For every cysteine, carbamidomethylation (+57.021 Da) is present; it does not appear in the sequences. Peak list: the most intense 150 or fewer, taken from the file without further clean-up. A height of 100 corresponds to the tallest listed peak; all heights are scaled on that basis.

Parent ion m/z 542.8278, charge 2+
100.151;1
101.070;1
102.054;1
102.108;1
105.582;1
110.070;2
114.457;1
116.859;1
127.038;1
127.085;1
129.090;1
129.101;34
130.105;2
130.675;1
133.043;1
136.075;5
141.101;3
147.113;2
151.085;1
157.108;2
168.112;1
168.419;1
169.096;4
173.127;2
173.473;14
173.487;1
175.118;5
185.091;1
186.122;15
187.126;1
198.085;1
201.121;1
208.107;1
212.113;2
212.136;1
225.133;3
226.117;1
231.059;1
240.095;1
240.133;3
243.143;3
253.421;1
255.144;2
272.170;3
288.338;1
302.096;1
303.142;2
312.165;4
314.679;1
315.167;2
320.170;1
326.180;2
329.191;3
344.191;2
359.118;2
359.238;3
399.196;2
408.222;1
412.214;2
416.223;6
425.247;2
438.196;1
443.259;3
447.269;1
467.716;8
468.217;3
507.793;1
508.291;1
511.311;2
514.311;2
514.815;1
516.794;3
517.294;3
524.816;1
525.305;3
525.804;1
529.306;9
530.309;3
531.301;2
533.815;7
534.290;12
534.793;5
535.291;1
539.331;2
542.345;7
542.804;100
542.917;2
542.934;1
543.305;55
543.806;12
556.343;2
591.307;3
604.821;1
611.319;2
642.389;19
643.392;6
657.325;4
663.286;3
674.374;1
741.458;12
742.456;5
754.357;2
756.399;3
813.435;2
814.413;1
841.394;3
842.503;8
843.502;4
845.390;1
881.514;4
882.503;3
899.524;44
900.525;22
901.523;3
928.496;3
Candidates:
1. GKGTVLLSGPR - 0.99
Modifications: none
Molecular formula: C47H85N15O14
Mass error: +0.9 ppm
Matched intensity: 38%
Backbone bonds with an ion: 10 of 10
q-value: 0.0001
Stretches of unproven order: none
Assignments:
m/z 175.12: y1
m/z 272.17: y2
m/z 329.19: y3
m/z 416.22: y4
m/z 529.31: y5
m/z 642.39: y6
m/z 741.46: y7
m/z 842.50: y8
m/z 899.52: y9
m/z 514.31: y10²⁺
m/z 186.12: b2
m/z 243.14: b3
m/z 344.19: b4
m/z 443.26: b5
m/z 556.34: b6
m/z 157.11: y1-H2O
m/z 255.14: y2-NH3
m/z 312.17: y3-NH3
m/z 399.20: y4-NH3
m/z 881.51: y9-H2O
m/z 882.50: y9-NH3
m/z 168.11: b2-H2O
m/z 169.10: b2-NH3
m/z 225.13: b3-H2O
m/z 226.12: b3-NH3
m/z 326.18: b4-H2O
m/z 425.25: b5-H2O
m/z 533.82: parent-H2O²⁺
m/z 173.13: TV-CO internal
m/z 201.12: TV internal
m/z 187.13: b2 M+1
m/z 514.82: y10²⁺ M+1
m/z 530.31: y5 M+1
m/z 643.39: y6 M+1
m/z 742.46: y7 M+1
m/z 843.50: y8 M+1
m/z 900.53: y9 M+1
m/z 901.52: y9 M+2
Looks chimeric with: RGFIGPQGPR [z=2] - b5 531.30, y6 611.32, b8 813.44, y9 928.50

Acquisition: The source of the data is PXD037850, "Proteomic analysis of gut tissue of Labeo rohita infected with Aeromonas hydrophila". The sample is from Labeo rohita. Conditions of this sample: material: intestine tissue; treatment: vehicle (PBS injection); time: 48 hours post infection. Proteins were proteolysed with trypsin. The instrument was Orbitrap Fusion, and the fragmentation method was HCD.